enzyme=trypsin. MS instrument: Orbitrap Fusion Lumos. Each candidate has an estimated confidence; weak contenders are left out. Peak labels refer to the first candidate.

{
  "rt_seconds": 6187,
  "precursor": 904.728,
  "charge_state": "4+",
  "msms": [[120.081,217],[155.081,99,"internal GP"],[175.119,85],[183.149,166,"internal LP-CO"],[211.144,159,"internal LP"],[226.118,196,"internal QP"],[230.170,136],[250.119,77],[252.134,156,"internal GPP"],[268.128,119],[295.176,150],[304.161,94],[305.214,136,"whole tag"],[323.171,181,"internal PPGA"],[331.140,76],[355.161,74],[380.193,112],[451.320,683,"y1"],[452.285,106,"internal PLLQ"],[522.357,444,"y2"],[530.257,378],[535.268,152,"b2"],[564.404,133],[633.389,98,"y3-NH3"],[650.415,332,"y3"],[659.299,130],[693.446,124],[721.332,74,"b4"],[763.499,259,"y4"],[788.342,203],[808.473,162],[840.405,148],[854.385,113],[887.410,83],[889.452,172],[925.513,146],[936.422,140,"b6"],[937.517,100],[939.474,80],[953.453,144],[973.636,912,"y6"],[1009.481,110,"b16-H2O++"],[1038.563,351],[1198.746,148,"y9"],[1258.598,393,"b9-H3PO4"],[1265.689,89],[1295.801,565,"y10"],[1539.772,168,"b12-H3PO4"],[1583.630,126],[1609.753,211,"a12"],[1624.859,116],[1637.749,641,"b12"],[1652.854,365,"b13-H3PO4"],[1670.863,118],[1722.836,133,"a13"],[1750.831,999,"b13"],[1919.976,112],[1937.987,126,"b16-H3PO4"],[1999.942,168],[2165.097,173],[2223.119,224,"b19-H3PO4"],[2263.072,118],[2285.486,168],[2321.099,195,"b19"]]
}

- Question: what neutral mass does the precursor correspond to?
  Neutral mass: 3614.883 Da; formula: (m/z − 1.00728) × 4.

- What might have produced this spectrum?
  (tmtpro)-DDGESQPRS(ph)PALLPSTVEGPPGAPLLQAK(tmtpro) 90%

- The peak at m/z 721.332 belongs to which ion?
  m/z 721.332 represents b4, namely the first 4 residues (DDGE), charge 1+.

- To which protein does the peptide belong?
  182 kDa tankyrase-1-binding protein (Tnks1bp1, P58871), residues 560 to 588.

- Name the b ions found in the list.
  b2, b4, b6, b12, b13 and b19.

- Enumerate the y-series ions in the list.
  y1, y2, y3, y4, y6, y9 and y10.